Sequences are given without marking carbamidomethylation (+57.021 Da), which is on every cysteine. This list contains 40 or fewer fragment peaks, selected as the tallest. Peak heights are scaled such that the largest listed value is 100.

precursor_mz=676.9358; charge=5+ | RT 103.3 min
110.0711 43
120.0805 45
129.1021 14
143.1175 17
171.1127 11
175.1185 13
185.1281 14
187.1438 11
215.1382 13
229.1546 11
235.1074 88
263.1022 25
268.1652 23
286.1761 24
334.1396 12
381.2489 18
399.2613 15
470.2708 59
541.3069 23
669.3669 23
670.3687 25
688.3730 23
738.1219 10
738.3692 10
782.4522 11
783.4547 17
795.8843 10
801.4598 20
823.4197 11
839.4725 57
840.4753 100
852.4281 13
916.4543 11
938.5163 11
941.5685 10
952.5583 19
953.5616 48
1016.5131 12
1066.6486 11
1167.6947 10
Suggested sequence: DFAVLEDHTLAHSLQEQEIEHHLASNIQR 90%
Mods: none | Formula: C146H226N44O49 | Error: -3.5 ppm | Intensity explained: 36% | From protein: Coiled-coil domain-containing protein 50 (Ccdc50, Q810U5) | Residues: 20-48 | Organism: Mus musculus | Observed mass: 3379.643 Da
What each peak is:
- 110.07: H immonium
- 120.08: F immonium
- 175.12: y1
- 235.11: a2
- 263.10: b2
- 334.14: b3
- 670.37: y6-H2O
- 688.37: y6
- 801.46: y7
- 852.43: y14(2+)
- 916.45: y15(2+)
- 938.52: y8
- 1016.51: y17(2+)
Another precursor seems to contribute: LATLLGLQAPPTR, 2+, precursor 675.91. Ions: b2 185.13, b3 286.18, b4 399.26, y4 470.27, y5 541.31, y6 669.37, y7 782.45, y8 839.47, y9 952.56

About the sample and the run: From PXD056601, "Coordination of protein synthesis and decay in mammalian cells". Taxon: Mus musculus. Peptides were generated by digestion with trypsin. Peptides were fragmented with HCD and the spectra were recorded on Orbitrap Exploris 480.